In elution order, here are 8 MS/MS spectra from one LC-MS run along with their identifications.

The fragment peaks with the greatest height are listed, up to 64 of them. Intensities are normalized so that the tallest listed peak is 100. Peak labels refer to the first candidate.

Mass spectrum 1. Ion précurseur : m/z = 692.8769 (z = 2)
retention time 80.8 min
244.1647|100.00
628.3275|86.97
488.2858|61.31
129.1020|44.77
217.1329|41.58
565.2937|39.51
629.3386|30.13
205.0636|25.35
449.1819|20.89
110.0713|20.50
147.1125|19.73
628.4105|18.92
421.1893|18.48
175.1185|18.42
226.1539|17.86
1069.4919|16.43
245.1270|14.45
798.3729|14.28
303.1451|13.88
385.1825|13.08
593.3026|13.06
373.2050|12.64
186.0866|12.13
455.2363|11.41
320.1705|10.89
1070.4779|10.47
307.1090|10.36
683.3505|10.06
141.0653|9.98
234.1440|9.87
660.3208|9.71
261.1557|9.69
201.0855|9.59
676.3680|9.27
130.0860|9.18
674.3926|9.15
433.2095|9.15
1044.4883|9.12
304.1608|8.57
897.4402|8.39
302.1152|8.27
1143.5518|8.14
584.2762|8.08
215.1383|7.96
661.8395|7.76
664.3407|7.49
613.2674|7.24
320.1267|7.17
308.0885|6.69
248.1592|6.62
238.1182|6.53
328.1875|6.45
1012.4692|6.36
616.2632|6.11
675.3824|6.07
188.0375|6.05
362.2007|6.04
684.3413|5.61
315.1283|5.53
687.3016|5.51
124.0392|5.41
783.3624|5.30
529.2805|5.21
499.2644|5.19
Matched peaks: 110.07 H immonium, 129.10 y1-H2O, 130.09 y1-NH3, 147.11 y1, 362.20 y3, 499.26 y4, 1044.49 y9, 1143.55 y10
Peptide matches:
1. KLVTEDSLHSQK (0.90)
Modifications: none
Likely also present: GGAEGDVDVEGHGGK, 2+, precursor 692.31. Ions: 186.09 b3, 261.16 y3, 315.13 b4, 455.24 y5, 584.28 y6, 798.37 y8, 897.44 y9, 1012.47 y10

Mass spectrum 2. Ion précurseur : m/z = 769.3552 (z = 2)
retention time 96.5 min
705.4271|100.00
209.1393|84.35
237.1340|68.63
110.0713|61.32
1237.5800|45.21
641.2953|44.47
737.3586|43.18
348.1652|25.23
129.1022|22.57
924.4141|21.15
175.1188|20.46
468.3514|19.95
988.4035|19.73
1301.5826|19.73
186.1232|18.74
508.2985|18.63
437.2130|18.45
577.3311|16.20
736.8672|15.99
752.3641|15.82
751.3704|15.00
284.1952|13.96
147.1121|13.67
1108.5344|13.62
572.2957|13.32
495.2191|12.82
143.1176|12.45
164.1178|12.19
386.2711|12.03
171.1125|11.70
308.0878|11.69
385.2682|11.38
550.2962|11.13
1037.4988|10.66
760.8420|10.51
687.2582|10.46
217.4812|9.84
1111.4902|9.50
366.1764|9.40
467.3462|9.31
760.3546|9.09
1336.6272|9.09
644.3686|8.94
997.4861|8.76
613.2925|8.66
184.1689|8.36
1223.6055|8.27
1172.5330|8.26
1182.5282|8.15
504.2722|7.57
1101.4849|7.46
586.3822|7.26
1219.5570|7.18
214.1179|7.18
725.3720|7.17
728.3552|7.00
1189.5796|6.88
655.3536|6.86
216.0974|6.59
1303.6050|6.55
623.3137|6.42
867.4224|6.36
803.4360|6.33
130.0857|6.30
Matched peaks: 110.07 H immonium, 175.12 y1, 209.14 a2, 237.13 b2, 348.17 b3-H2O, 366.18 b3, 437.21 b4, 495.22 int EDHI, 508.30 y4-CH4SO, 550.30 b5, 572.30 y4, 737.36 p-CH4SO^2+, 752.36 y6-CH4SO, 760.35 p-H2O^2+, 760.84 p-NH3^2+, 924.41 y8-CH4SO, 988.40 y8, 1037.50 y9-CH4SO, 1108.53 y10-CH4SO, 1172.53 y10, 1237.58 y11-CH4SO, 1301.58 y11
Peptide matches:
1. HVEALGDEDHIM[Oxidation]R (0.99)
Modifications: oxidation on M12

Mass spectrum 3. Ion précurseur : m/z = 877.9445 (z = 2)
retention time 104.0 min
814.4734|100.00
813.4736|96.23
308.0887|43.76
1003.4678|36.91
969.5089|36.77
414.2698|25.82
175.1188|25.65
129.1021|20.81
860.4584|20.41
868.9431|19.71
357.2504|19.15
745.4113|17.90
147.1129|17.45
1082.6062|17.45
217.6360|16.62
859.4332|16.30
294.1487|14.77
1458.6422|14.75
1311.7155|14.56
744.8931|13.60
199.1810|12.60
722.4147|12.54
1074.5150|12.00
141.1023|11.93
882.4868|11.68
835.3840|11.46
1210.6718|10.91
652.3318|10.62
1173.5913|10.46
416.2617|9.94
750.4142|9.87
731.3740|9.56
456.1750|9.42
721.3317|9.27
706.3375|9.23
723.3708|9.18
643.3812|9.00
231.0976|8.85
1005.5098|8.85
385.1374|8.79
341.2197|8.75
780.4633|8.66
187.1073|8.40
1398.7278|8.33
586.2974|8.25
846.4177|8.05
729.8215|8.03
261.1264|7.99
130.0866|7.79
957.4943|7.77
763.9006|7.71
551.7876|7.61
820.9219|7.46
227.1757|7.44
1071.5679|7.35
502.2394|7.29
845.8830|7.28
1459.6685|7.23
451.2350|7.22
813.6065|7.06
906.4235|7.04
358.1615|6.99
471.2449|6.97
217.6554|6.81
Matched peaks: 175.12 y1, 416.26 y4, 745.41 y7, 763.90 y15^2+, 820.92 y17^2+, 868.94 p-H2O^2+, 882.49 y8, 969.51 y9, 1082.61 y10, 1210.67 y11, 1311.72 y12, 1398.73 y13
Peptide matches:
1. NGGGASTQLSHTEVAAVR (0.99)
Modifications: none

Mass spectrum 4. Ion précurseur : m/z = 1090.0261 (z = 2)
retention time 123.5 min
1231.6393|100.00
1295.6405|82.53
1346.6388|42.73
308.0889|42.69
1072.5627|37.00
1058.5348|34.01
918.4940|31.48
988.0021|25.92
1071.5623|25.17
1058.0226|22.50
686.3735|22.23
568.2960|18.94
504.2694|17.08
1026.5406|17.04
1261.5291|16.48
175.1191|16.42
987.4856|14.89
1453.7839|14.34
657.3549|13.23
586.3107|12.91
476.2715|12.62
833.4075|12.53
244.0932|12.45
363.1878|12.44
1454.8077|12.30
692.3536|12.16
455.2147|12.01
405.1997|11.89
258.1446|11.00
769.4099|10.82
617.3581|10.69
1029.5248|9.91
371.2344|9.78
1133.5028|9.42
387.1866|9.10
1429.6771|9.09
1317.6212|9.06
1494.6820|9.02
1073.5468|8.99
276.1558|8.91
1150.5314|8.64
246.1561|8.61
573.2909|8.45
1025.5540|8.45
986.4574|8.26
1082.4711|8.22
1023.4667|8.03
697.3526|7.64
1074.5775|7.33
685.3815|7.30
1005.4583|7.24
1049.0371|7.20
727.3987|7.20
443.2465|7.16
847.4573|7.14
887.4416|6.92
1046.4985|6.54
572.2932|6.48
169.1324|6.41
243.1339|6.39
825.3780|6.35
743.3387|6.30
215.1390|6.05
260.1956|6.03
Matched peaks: 258.14 y2-H2O, 276.16 y2, 363.19 y3, 371.23 b3, 476.27 y4, 573.29 b5, 686.37 b6, 692.35 y6, 769.41 b7-CH4SO, 833.41 b7, 1029.52 b9, 1058.02 p-CH4SO^2+, 1133.50 y10-NH3, 1150.53 y10, 1346.64 y12, 1429.68 y13-CH4SO
Peptide matches:
1. KLESDIM[Oxidation]PVQESNSELSEK (0.99)
Modifications: oxidation on M7

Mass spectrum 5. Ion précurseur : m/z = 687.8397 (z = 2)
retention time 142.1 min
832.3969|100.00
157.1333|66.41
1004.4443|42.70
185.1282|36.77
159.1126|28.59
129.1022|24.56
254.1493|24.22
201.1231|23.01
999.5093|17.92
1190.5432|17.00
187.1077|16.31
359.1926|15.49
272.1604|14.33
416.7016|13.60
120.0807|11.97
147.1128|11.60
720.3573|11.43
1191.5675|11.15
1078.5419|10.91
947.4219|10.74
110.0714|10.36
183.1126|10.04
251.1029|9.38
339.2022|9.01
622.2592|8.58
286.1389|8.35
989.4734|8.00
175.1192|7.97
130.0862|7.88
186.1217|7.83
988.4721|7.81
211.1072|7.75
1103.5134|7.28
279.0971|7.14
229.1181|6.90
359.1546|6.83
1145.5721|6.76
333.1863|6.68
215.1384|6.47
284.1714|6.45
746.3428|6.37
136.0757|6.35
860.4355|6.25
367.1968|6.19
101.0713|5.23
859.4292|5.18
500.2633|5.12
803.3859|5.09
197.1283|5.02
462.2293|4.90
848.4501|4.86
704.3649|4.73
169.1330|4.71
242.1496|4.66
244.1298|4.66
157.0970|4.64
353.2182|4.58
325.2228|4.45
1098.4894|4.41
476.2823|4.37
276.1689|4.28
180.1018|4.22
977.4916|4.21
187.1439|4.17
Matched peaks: 129.10 int VG-CO, 157.10 int VG, 157.13 a2, 159.11 int SV-CO, 175.12 y1, 183.11 int IS-H2O, 185.13 b2, 187.11 int SV, 201.12 int IS, 244.13 int SVG, 254.15 b3-H2O, 272.16 b3, 276.17 y2, 333.19 y3, 353.22 b4-H2O, 359.15 int SVGD, 416.70 y7^2+, 462.23 y4, 622.26 y5, 832.40 y7, 947.42 y8, 1004.44 y9, 1103.51 y10, 1190.54 y11
Peptide matches:
1. AISVGDPLC[Carbamidomethyl]EGTR (0.99)
Modifications: carbamidomethylation on C9
Likely also present: AIITEDFKVPDK, 2+, precursor 688.38. Ions: 147.11 y1, 359.19 y3, 848.45 y7, 977.49 y8, 1078.54 y9

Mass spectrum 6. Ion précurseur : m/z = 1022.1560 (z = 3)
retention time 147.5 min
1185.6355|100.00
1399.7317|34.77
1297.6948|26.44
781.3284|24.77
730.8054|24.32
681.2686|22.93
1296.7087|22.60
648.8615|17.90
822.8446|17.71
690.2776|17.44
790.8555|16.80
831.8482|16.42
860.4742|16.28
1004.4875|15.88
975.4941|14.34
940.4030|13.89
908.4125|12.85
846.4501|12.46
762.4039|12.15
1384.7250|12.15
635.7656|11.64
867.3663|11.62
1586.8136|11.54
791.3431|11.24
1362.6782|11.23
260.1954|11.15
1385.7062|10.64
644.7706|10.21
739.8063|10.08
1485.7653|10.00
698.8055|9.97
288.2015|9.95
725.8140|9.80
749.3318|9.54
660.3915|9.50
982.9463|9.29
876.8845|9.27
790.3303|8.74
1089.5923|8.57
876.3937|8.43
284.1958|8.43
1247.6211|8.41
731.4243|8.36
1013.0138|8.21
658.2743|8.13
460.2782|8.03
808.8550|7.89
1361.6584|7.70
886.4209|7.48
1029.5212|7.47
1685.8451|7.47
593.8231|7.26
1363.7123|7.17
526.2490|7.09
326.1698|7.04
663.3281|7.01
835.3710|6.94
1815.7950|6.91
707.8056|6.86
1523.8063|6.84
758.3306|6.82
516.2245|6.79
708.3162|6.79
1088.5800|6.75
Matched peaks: 260.20 y2, 326.17 int PLD, 460.28 y4, 516.22 b9^2+, 526.25 int PLDEA, 660.39 y6, 681.27 b12-H2O^2+, 690.28 b12^2+, 730.81 b13-H2O^2+, 731.42 y7, 739.81 b13^2+, 781.33 b14-H2O^2+, 790.33 b14^2+, 831.85 b15-H2O^2+, 860.47 y8, 867.37 b16-H2O^2+, 876.39 b16^2+, 940.40 b17^2+, 975.49 y9, 1088.58 y10, 1089.59 y10 13C, 1185.64 y11, 1384.73 y13, 1385.71 y26^2+, 1485.77 y14, 1586.81 y15, 1815.80 b17-CH4SO
Peptide matches:
1. M[Oxidation]M[Oxidation]SAHRGEVTC[Carbamidomethyl]SVTTAQPLDEASLAELK (0.99)
Modifications: oxidation on M1, oxidation on M2 and carbamidomethylation on C11

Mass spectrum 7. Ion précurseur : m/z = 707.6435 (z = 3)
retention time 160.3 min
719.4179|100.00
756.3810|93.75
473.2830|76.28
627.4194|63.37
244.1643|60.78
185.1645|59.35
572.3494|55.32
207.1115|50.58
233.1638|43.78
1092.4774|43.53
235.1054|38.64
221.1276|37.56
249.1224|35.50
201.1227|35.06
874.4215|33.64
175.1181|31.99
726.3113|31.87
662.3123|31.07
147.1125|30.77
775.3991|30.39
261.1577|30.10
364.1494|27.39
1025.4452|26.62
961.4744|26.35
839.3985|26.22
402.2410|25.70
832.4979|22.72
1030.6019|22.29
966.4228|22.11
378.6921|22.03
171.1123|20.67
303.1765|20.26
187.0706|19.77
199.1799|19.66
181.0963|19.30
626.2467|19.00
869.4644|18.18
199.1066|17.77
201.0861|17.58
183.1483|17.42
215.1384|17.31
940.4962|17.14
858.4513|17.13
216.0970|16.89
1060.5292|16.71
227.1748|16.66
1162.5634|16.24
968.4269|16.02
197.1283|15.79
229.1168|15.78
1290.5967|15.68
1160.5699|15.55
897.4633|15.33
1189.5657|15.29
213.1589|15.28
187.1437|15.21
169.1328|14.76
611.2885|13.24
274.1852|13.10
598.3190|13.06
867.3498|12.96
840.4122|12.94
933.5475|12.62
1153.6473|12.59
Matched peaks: 147.11 y1, 207.11 a2, 235.11 b2, 364.15 b3, 611.29 y5, 626.25 b5, 662.31 y6-CH4SO, 726.31 y6, 775.40 y7-CH4SO, 839.40 y7, 968.43 y8, 1025.45 y9
Peptide matches:
1. YAEFDLNDQGEIDM[Oxidation]M[Oxidation]GLK (0.99)
Modifications: oxidation on M14 and oxidation on M15
Likely also present: IKAEYEGDGEPTIFVAVAGR, 3+, precursor 708.03. Ions: 175.12 y1, 303.18 y3, 473.28 y5, 572.35 y6, 719.42 y7, 832.50 y8, 933.55 y9, 1030.60 y10, 1092.48 b10

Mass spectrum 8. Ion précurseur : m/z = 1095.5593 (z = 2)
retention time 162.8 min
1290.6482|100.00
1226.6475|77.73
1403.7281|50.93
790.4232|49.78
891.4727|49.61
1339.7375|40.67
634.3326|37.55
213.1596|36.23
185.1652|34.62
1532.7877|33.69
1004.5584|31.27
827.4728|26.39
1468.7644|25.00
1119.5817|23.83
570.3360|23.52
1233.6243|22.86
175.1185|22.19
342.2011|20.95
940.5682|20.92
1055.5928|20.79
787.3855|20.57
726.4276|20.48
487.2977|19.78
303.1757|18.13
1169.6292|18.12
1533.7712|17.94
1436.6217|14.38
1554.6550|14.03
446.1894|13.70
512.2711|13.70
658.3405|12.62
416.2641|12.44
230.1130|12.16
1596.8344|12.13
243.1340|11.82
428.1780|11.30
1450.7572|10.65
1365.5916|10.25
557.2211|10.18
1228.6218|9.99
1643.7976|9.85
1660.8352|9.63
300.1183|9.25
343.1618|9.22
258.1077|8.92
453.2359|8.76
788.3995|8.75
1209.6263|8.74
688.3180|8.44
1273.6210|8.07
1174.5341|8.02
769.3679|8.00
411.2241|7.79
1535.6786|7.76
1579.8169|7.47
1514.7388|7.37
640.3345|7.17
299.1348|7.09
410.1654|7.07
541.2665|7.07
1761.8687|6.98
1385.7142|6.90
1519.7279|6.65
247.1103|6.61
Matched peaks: 175.12 y1, 185.17 a2, 213.16 b2, 230.11 int TQ, 243.13 int IE, 247.11 int VM[Oxidation], 258.11 int QE, 303.18 y2, 342.20 b3, 343.16 int NDL, 411.22 b4-H2O, 416.26 y3, 446.19 int ESTQ, 487.30 y4, 512.27 b5-H2O, 570.34 y5-CH4SO, 634.33 y5, 640.33 b6-H2O, 658.34 b6, 726.43 y7-CH4SO, 769.37 b7-H2O, 787.39 b7, 790.42 y7, 827.47 y8-CH4SO, 891.47 y8, 1004.56 y9, 1119.58 y10, 1169.63 y11-CH4SO, 1226.65 y12-CH4SO, 1233.62 y11, 1273.62 y12-NH3, 1290.65 y12, 1339.74 y13-CH4SO, 1385.71 y13-H2O, 1403.73 y13, 1468.76 y14-CH4SO, 1532.79 y14, 1596.83 y15-CH4SO, 1643.80 y15-NH3, 1660.84 y15, 1761.87 y16
Peptide matches:
1. VIESTQELGNDLTGVM[Oxidation]ALQR (0.99)
Modifications: oxidation on M16

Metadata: The specimen is from Danio rerio. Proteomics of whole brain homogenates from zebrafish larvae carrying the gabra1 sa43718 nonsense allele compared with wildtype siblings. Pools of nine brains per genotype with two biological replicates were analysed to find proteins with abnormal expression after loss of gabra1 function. Sample conditions: material: whole brain homogenate. The digesting enzyme was trypsin. Instrument used: Q Exactive.